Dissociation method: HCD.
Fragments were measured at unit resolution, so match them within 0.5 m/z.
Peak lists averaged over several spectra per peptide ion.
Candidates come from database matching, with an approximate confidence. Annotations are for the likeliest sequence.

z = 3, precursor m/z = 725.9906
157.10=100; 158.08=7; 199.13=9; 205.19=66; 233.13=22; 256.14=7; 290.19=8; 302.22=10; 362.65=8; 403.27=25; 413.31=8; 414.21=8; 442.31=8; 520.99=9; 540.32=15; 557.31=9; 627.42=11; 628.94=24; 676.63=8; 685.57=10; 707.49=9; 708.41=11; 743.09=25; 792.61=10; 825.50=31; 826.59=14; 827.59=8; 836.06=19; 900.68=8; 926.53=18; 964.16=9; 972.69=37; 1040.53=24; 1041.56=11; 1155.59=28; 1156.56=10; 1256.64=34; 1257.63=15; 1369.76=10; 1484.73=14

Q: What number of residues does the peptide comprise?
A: Peptide length = 21 residues.

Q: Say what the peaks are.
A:
403.27,y4
540.32,y5
627.42,y6
362.65,y7^2
825.50,y8
413.31,y8^2
926.53,y9
1040.53,y10
520.99,y10^2
1155.59,y11
1256.64,y12
628.94,y12^2
1369.76,y13
685.57,y13^2
1484.73,y14
743.09,y14^2
792.61,y15^2
836.06,y16^2
900.68,y17^2
972.69,y19^2
233.13,b2
290.19,b3
157.10,y1-18
707.49,y7-17
205.19,a2
676.63,b13^2 or y13-18^2
964.16,b19-18^2 or y19-17^2
826.59,y8 iso1
1041.56,y10 iso1
1156.56,y11 iso1
1257.63,y12 iso1

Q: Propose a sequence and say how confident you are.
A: TMGSESVDLTDNTTPSHGNGR (0.99)